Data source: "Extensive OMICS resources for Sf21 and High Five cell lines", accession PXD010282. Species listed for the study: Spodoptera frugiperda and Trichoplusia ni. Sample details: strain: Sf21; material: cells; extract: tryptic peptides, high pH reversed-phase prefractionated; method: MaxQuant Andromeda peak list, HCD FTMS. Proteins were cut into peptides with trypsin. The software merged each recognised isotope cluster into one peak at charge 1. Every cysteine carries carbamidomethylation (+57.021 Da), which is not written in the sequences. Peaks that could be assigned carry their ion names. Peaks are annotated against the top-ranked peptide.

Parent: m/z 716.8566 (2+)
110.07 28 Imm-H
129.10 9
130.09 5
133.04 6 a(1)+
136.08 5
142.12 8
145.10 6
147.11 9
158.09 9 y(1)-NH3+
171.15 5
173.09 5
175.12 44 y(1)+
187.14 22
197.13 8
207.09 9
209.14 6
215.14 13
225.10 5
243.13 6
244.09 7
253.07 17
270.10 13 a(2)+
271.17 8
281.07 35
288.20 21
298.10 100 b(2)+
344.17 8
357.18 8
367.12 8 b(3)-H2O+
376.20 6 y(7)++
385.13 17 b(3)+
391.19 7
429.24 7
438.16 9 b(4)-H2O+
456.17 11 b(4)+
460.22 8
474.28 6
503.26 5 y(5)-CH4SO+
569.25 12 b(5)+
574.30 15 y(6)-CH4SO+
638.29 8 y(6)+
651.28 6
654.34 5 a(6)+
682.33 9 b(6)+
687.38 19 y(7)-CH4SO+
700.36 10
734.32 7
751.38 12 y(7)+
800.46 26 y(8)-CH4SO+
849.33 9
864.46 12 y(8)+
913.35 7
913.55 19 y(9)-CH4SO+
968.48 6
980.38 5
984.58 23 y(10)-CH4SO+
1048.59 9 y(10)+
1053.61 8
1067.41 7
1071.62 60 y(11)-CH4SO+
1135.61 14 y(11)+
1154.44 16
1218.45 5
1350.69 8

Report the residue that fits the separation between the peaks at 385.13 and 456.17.
Peak-to-peak difference 71.04; matches alanine (A), residue mass 71.04.

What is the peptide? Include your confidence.
CHSALLLATM(ox)GSR (99%)

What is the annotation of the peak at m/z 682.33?
The signal at m/z 682.33 corresponds to b(6)+, namely the first 6 residues (CHSALL), charge 1+.